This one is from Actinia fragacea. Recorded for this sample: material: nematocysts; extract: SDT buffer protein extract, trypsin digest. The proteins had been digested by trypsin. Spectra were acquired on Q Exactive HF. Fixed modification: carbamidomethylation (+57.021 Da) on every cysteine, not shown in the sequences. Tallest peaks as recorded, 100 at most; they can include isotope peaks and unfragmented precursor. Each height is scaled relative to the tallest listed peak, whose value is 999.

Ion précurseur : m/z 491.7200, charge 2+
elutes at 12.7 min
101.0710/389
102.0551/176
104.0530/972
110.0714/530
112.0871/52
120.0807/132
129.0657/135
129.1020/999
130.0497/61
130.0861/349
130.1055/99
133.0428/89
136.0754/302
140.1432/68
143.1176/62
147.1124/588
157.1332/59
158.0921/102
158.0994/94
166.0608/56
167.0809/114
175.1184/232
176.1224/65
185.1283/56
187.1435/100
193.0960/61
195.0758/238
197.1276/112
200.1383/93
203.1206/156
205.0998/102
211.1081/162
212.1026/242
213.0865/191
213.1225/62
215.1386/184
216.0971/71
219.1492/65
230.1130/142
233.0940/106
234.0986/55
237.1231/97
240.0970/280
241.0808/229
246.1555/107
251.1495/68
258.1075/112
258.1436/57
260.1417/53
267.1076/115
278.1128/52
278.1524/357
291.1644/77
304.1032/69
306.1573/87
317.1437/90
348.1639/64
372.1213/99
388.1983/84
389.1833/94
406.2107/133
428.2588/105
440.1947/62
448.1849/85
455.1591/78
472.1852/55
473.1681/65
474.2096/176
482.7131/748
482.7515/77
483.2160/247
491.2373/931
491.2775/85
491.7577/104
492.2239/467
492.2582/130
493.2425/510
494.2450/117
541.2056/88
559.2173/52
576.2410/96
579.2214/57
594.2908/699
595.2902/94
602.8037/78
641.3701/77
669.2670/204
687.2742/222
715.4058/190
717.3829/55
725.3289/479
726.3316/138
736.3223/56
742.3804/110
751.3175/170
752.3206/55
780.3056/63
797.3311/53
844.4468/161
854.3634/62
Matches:
- QEMTSQMK 99%
Chemical formula: C38H67N11O15S2 | Calculated mass: 981.4260 Da | Bond coverage: 5 of 7 | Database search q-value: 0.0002 | Measured neutral mass: 981.425 Da | Residues whose order the peaks leave open: Q1-E2, T4-S5
Annotated peaks: 101.0710 a1, 102.0551 E immonium, 104.0530 M immonium, 129.1020 y1-H2O, 130.0861 y1-NH3, 130.1055 y1-H2O isotope, 147.1124 y1, 205.0998 int MT-CO, 216.0971 int SQ, 230.1130 a2, 233.0940 int MT, 240.0970 b2-H2O, 241.0808 b2-NH3, 258.1075 b2, 260.1417 y2-H2O, 278.1524 y2, 317.1437 int TSQ, 372.1213 b3-NH3, 388.1983 y3-H2O, 389.1833 y3-NH3, 406.2107 y3, 448.1849 int MTSQ, 472.1852 b4-H2O, 473.1681 b4-NH3, 482.7131 p-H2O++, 483.2160 p-H2O++ isotope, 559.2173 b5-H2O, 594.2908 y5, 595.2902 y5 isotope, 687.2742 b6-H2O, 725.3289 y6, 726.3316 y6 isotope